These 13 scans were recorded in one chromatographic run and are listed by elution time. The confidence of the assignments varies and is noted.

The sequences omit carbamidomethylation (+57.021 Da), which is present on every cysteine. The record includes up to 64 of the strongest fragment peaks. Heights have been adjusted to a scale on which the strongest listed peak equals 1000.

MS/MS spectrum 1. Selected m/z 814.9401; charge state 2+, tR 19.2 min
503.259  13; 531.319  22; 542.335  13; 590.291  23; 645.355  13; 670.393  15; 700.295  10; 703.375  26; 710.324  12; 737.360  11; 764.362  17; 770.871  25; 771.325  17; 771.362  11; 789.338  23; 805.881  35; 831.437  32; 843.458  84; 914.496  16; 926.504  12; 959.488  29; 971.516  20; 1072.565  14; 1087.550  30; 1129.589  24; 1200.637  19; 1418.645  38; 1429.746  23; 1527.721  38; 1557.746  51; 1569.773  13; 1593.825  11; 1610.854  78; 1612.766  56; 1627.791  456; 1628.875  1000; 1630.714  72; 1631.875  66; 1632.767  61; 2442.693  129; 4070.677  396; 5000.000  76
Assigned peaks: y4 503.259 | y5 590.291 | y6 703.375 | y7 831.437 | y8 959.488 | y9 1087.550 | y10 1200.637 | y12 1429.746 | b5 542.335 | b6 670.393 | b8 926.504 | precursor 1628.875
Putative peptide: AKTQLQQQLSEAQR - fairly high, 90%
Monoisotopic mass: 1627.8642 Da
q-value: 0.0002

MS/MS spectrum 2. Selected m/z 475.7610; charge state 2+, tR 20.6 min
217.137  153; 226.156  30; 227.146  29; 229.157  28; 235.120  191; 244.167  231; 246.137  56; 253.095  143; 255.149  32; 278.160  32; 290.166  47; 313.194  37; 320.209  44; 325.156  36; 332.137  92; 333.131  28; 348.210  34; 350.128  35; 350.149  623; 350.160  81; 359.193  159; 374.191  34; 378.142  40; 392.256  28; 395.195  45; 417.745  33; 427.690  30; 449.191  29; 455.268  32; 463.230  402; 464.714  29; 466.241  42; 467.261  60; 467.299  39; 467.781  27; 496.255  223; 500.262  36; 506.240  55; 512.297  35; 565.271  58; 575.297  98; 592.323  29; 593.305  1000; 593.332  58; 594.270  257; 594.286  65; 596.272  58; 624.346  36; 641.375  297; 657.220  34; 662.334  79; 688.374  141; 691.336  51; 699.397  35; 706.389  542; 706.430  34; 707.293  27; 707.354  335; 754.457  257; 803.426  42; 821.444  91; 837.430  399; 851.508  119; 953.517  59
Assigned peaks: y2 244.167 | y3 359.193 | y4 496.255 | y5 593.305 | y6 706.389 | y7 837.430 | b4 455.268 | b5 592.323 | b6 707.354 | y2-H2O 226.156 | y5-H2O 575.297 | y6-H2O 688.374 | a2 217.137 | internal PH 235.120 | internal HD 253.095 | internal PHD 350.149 | internal LPHD 463.230
Putative peptide: IMLPHDPK - high, 99%
Monoisotopic mass: 949.5055 Da
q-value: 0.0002

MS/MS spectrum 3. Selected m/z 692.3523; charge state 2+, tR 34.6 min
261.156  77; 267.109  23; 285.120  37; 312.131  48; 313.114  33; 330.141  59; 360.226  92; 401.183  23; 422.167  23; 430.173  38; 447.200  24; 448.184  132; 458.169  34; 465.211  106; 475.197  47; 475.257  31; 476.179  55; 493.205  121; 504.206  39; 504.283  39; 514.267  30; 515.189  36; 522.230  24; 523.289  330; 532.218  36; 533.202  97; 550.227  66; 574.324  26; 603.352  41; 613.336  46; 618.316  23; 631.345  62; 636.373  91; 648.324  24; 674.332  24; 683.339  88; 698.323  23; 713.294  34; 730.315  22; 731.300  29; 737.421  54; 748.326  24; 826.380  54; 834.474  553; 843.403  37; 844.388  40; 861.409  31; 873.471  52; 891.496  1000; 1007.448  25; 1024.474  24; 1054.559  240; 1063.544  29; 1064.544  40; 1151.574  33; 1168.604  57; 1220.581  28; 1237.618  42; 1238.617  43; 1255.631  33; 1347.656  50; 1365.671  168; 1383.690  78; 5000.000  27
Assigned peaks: y2 261.156 | y3 360.226 | y4 523.289 | y5 636.373 | y6 737.421 | y7 834.474 | y8 891.496 | y9 1054.559 | y10 1168.604 | y11 1255.631 | b4 330.141 | b5 493.205 | b6 550.227 | b8 748.326 | b9 861.409 | b10 1024.474 | y10-NH3 1151.574 | y11-H2O 1237.618 | y11-NH3 1238.617 | y12-NH3++ 648.324 | b4-H2O 312.131 | b4-NH3 313.114 | b5-H2O 475.197 | b5-NH3 476.179 | b6-H2O 532.218 | b6-NH3 533.202 | b8-H2O 730.315 | b8-NH3 731.300 | b9-H2O 843.403 | b9-NH3 844.388 | b10-NH3 1007.448 | a5 465.211 | a6 522.230 | precursor-H2O++ 683.339 | precursor 1383.690 | internal GSNY 422.167 | internal PTIY 475.257 | internal PTIYV 574.324
Putative peptide: AGSNYGPTIYVNK - high, 99%
Monoisotopic mass: 1382.6830 Da
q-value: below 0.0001

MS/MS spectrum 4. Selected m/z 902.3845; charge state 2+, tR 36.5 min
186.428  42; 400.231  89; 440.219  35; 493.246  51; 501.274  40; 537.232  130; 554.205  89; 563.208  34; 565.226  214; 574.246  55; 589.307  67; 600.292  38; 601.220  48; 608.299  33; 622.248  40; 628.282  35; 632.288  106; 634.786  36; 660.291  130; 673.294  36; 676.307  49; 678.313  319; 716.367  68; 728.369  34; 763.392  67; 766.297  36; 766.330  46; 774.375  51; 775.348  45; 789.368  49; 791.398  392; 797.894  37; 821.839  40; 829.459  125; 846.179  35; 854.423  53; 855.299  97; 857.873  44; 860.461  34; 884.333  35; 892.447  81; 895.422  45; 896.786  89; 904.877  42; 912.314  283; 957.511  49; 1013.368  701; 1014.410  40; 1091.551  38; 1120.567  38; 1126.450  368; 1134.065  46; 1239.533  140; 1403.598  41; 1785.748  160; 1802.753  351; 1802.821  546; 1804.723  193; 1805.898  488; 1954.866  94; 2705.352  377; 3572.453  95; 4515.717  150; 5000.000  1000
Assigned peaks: y4 554.205 | y7 855.299 | y8 912.314 | y9 1013.368 | y10 1126.450 | y11 1239.533 | b5 565.226 | b6 678.313 | b7 791.398 | b8 892.447 | b6-H2O 660.291 | b7-NH3 774.375 | a5 537.232
Putative peptide: ADSQYLITGGEDCSCK - fairly high, 90%
Monoisotopic mass: 1802.7451 Da
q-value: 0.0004

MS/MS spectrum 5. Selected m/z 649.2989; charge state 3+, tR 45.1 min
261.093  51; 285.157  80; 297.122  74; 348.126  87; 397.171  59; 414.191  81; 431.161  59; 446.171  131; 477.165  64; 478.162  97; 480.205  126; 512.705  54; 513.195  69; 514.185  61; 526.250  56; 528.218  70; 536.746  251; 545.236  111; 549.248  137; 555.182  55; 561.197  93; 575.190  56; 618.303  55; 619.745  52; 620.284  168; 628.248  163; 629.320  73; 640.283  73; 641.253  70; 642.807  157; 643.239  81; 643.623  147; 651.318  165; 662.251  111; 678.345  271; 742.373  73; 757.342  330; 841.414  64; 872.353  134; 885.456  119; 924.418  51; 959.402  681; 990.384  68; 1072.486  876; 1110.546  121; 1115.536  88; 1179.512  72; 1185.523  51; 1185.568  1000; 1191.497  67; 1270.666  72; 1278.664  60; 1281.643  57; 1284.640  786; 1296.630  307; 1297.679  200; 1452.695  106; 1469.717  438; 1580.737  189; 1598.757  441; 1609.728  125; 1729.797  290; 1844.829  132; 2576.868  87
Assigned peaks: y4 549.248 | y5 620.284 | y6 757.342 | y8 959.402 | y8++ 480.205 | y9 1072.486 | y9++ 536.746 | y10 1185.568 | y11 1284.640 | y12++ 678.345 | y13 1469.717 | y14 1598.757 | y15 1729.797 | y16 1844.829 | b3 348.126 | b4 477.165 | b6 662.251 | y13-NH3 1452.695 | y14-H2O 1580.737 | precursor-NH3+++ 643.623 | internal ME 261.093 | internal NAV 285.157 | internal MENA 446.171
Putative peptide: TDMENAVIISDHAQMDR - high, 99%
Monoisotopic mass: 1944.8670 Da
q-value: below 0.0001

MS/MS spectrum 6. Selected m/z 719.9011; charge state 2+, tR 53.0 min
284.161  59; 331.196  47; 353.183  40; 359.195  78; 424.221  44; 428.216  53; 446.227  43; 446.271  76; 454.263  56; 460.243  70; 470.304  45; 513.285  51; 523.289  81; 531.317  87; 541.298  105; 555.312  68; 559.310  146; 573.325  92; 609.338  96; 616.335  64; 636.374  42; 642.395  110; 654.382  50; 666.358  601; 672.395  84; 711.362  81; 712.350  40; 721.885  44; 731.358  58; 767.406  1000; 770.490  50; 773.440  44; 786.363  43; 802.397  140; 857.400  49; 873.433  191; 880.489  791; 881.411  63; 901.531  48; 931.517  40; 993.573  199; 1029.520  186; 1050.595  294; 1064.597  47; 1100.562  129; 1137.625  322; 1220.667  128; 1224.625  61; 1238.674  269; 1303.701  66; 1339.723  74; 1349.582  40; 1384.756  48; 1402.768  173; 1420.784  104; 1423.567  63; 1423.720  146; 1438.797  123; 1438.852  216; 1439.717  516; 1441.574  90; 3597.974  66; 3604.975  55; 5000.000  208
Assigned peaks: y4 446.271 | y5 609.338 | y6 666.358 | y7 767.406 | y8 880.489 | y9 993.573 | y10 1050.595 | y11 1137.625 | y12 1238.674 | y13 1339.723 | b5 446.227 | b6 559.310 | b7 672.395 | b8 773.440 | y12-H2O 1220.667 | b3-H2O 284.161 | b5-H2O 428.216 | b6-H2O 541.298 | b7-H2O 654.382 | a6 531.317 | precursor 1438.797 | internal TSGL 359.195
Putative peptide: VTTSGLLTGYVATR - high, 99%
Monoisotopic mass: 1437.7827 Da
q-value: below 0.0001

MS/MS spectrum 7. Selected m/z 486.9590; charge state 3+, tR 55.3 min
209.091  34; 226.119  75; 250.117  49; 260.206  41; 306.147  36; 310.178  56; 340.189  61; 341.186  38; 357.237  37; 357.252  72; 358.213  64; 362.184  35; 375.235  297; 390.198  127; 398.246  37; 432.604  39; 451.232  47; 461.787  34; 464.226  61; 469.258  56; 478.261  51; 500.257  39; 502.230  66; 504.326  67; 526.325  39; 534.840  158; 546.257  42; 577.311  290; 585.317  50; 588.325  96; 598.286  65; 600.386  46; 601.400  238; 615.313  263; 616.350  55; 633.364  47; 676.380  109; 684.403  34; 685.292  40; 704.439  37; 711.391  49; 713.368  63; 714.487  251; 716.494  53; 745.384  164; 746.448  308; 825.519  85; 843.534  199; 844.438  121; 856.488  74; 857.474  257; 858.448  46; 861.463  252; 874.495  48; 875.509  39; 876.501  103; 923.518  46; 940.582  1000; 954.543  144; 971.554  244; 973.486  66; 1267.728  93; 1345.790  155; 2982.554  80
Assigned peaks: y3 375.235 | y5 601.400 | y6 714.487 | y7 843.534 | y8 940.582 | y9++ 534.840 | y11 1345.790 | b5 616.350 | b6 745.384 | b8 971.554 | y3-NH3 358.213 | y7-H2O 825.519 | y8-H2O++ 461.787 | y9-NH3++ 526.325 | b8-NH3 954.543 | b11-NH3 1267.728 | internal PEL 340.189
Putative peptide: LYNKPELLISLR - high, 99%
Monoisotopic mass: 1457.8606 Da
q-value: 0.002

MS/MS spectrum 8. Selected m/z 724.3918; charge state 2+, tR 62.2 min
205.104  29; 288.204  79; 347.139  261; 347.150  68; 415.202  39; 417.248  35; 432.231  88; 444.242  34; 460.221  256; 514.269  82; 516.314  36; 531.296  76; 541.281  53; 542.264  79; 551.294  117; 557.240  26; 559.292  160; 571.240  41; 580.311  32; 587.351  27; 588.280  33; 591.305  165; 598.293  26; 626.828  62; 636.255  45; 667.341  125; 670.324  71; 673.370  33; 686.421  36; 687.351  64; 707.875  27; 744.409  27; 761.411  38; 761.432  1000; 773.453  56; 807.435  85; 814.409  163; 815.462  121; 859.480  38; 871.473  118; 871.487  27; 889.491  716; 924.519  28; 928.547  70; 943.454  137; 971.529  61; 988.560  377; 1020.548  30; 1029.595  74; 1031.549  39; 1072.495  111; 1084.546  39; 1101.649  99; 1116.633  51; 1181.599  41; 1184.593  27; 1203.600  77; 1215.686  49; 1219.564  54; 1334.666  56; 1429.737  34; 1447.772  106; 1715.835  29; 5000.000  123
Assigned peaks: y4 551.294 | y6 761.432 | y7 889.491 | y8 988.560 | y9 1101.649 | y10 1215.686 | b3 347.139 | b4 460.221 | b5 559.292 | b6 687.351 | y6-NH3 744.409 | y7-H2O 871.473 | y8-NH3 971.529 | b5-H2O 541.281 | b5-NH3 542.264 | b6-NH3 670.324 | a2 205.104 | a4 432.231 | a5 531.296 | precursor 1447.772
Putative peptide: TMNLVQPITFQR - high, 99%
Monoisotopic mass: 1446.7653 Da
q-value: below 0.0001

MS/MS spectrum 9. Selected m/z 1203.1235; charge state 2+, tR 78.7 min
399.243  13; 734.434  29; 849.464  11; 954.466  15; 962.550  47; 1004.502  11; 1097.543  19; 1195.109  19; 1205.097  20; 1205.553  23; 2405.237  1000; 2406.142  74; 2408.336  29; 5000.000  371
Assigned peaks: y18++ 954.466 | b3 399.243 | b6 734.434 | b7 849.464 | b8 962.550 | precursor 2405.237
Putative peptide: IVWVHVDLPGQEDDAAALSIEK - low, 60%

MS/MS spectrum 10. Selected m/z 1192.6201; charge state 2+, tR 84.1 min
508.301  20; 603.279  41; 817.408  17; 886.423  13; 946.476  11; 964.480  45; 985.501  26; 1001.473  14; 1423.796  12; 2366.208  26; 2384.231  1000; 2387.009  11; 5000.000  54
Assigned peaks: y4 508.301 | b5 603.279 | b9 985.501 | precursor 2384.231
Putative peptide: TPEQFPSVVTLLAESYNPHVR - fairly high, 90%
Monoisotopic mass: 2383.2172 Da
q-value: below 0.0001

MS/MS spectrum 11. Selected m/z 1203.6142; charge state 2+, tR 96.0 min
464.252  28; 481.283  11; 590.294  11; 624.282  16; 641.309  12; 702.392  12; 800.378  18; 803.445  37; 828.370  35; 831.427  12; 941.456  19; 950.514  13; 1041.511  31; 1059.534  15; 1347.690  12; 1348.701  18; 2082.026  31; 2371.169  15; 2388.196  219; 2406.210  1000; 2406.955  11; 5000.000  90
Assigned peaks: y7 803.445 | y8 950.514 | y11 1347.690 | y18 2082.026 | y18++ 1041.511 | b5 481.283 | b6 641.309 | b10 1059.534 | b5-NH3 464.252 | b6-NH3 624.282 | b8-NH3 828.370 | b9-NH3 941.456 | precursor 2406.210 | y11 M+1 1348.701
Putative peptide: QPVGVCGFITPWNFPSSMILR - fairly high, 90%
Monoisotopic mass: 2405.2024 Da
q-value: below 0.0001

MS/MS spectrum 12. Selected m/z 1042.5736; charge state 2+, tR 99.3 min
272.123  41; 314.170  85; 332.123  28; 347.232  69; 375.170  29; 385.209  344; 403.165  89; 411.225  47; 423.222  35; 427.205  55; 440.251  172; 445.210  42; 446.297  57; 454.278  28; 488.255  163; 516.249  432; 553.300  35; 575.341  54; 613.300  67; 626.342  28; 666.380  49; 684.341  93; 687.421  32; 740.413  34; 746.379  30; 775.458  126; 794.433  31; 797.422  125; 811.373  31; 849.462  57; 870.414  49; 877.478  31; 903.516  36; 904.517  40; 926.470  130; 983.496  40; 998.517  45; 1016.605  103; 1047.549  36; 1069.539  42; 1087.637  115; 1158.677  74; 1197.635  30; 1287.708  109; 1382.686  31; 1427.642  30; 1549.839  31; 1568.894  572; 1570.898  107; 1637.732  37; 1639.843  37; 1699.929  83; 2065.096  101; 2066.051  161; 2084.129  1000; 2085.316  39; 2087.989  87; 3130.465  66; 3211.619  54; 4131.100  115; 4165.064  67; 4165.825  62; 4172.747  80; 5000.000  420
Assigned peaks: y3 347.232 | y4 446.297 | y5 575.341 | y7 775.458 | y8 903.516 | y9 1016.605 | y10 1087.637 | y11 1158.677 | y12 1287.708 | y15 1568.894 | y16 1699.929 | b3 314.170 | b4 385.209 | b5 516.249 | b6 613.300 | b7 684.341 | b8 797.422 | b9 926.470 | y17-NH3++ 877.478 | a5 488.255 | precursor 2084.129 | internal AEA 272.123 | internal AEAM 403.165 | internal PALE 411.225 | internal PALEAA 553.300 | y8 M+1 904.517
Putative peptide: LAEAMPALEAALQSLEVLSK - high, 99%
Monoisotopic mass: 2083.1235 Da
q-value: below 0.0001

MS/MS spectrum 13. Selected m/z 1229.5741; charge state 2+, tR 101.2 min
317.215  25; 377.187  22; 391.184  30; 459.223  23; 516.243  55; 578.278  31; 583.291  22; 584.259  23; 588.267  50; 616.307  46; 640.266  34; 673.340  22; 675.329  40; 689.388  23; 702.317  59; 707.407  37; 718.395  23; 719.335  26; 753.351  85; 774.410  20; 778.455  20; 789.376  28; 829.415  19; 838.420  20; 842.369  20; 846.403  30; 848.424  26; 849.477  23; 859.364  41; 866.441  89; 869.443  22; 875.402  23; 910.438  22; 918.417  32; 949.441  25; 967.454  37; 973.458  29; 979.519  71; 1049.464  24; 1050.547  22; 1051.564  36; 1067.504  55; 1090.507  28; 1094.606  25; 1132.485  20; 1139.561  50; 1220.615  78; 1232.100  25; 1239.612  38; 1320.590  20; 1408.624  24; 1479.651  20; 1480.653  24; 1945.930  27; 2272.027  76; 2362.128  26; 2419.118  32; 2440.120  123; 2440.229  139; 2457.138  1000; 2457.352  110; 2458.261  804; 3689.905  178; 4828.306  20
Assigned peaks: y3 391.184 | y6 675.329 | y7 789.376 | y8 918.417 | y9 1049.464 | y12 1408.624 | y13 1479.651 | b6 753.351 | b7 866.441 | b8 979.519 | b9 1050.547 | b4-H2O 459.223 | b5-H2O 588.267 | b7-H2O 848.424 | y13 M+1 1480.653
Putative peptide: IDFTEFLLAMDLMENGNLDEK - fairly high, 90%
Monoisotopic mass: 2457.1444 Da
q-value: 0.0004

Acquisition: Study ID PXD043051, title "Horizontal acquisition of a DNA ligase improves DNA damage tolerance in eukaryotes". Derived from Adineta vaga. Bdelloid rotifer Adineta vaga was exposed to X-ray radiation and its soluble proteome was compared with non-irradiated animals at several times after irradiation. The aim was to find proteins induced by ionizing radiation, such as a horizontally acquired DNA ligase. The sample: material: whole animal soluble protein extract. Peptides were generated by digestion with trypsin. Data were collected on timsTOF Pro.